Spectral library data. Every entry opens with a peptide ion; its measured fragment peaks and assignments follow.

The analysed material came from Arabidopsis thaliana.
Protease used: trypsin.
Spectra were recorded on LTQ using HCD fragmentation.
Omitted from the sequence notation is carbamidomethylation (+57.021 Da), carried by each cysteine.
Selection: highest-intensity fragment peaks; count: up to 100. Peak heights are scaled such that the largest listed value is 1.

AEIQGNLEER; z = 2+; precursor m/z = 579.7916
958.495   0.083 y8
845.410   0.169 y7
828.383   0.063 y7-NH3
827.404   0.018 y7-H2O
816.481   0.013
800.393   0.021
717.352   0.283 y6
660.331   0.026 y5
562.289   0.019
562.238   0.017
561.266   0.033
546.289   0.027 y4
527.764   0.017
524.238   0.013
515.298   0.014
480.289   0.017
479.751   0.014 y8^2
463.208   0.031
462.220   0.013
433.201   0.050 y3
423.209   0.019 y7^2
415.196   0.015 y3-H2O
414.202   0.055 y7-H2O^2
405.254   0.025
393.198   0.021
391.194   0.021
374.166   0.028
373.186   0.085
368.195   0.014
367.197   0.061
357.068   0.013
352.139   0.040
334.175   0.037
334.130   0.025
331.197   0.013
328.198   0.014
317.216   0.019
317.147   0.032
314.170   0.039 b3
310.176   0.023
304.162   0.066 y2
299.135   0.079
280.096   0.035
277.129   0.066
270.180   0.033
263.138   1.000
262.152   0.040
251.149   0.025
251.103   0.034
244.093   0.041
242.149   0.076
235.143   0.015
235.109   0.014
225.123   0.024
223.156   0.018
216.097   0.021
215.138   0.023
213.160   0.025
209.089   0.035
204.134   0.078
201.123   0.025
201.087   0.263 b2
199.071   0.014
197.129   0.022
195.089   0.015
189.087   0.039
187.107   0.025
187.071   0.017
186.087   0.020
185.164   0.017
185.129   0.018
183.111   0.017
175.119   0.128 y1
173.092   0.132 a2
173.056   0.033
171.113   0.019
171.076   0.053
166.086   0.112
166.062   0.025
161.092   0.026
159.092   0.029
159.076   0.014
158.092   0.027 y1-NH3
155.081   0.032
147.113   0.086
143.118   0.017
143.082   0.033
136.076   0.062
133.060   0.022
131.118   0.036
130.086   0.035
129.102   0.092
129.066   0.023
120.081   0.041
116.071   0.014
112.087   0.014 R-NH3 immonium
110.072   0.069
105.066   0.016
102.055   0.030 E immonium
101.071   0.466 Q immonium
ID confidence: 99%

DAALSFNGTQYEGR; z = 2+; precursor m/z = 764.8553
1271.599   0.066 y11
1266.617   0.036
1245.643   0.033
1243.619   0.021
1158.515   0.546 y10
1153.533   0.065
1141.494   0.070 y10-NH3
1140.503   0.038 y10-H2O
1081.571   0.073
1080.564   0.058
1071.482   0.270 y9
1054.470   0.035
1033.469   0.044
1024.493   0.112
938.545   0.023
924.414   0.276 y8
907.383   0.039 y8-NH3
861.428   0.083
819.335   0.029
810.373   0.219 y7
792.369   0.020 y7-H2O
790.392   0.060
753.349   0.061 y6
747.871   0.028
747.357   0.023
719.354   0.026
652.304   0.072 y5
634.306   0.022
622.308   0.050
620.823   0.085
590.266   0.092
556.289   0.020
540.789   0.045
537.280   0.021
524.246   0.119 y4
504.241   0.032
501.241   0.020
492.761   0.028
492.267   0.028
487.220   0.019
475.284   0.020
474.197   0.062
458.223   0.053 b5
440.212   0.041 b5-H2O
413.203   0.021
403.160   0.055
375.203   0.073
371.191   0.095 b4
361.182   0.073 y3
360.156   0.023
357.178   0.021
348.191   0.106 LSF internal
346.245   0.020
345.140   0.048
343.198   0.044 a4
342.156   0.019
330.181   0.041 LSF-H2O internal
327.128   0.060
312.191   0.021
300.119   0.031
294.181   0.019
285.134   0.052
277.154   0.096
274.102   0.026
272.158   0.035 ALS internal
262.118   0.292 FN internal
258.108   1.000 b3
254.149   0.029 ALS-H2O internal
249.159   0.035
246.181   0.020
245.093   0.035
243.133   0.042
235.106   0.034 SF internal
234.123   0.026 FN-CO internal
232.140   0.200 y2
230.113   0.041 a3
228.133   0.031
217.097   0.043 SF-H2O internal
215.139   0.027
214.118   0.036
213.086   0.114
211.143   0.039
207.112   0.047 SF-CO internal
201.123   0.067 LS internal
200.139   0.025
199.180   0.020
187.071   0.580 b2
186.123   0.049
185.128   0.052 AL internal
183.148   0.060
175.119   0.078 y1
173.128   0.025 LS-CO internal
159.076   0.122 a2
157.133   0.060 AL-CO internal
147.112   0.069
136.075   0.071 Y immonium
130.086   0.029
129.102   0.071
120.081   0.224 F immonium
110.071   0.044
ID confidence: 99%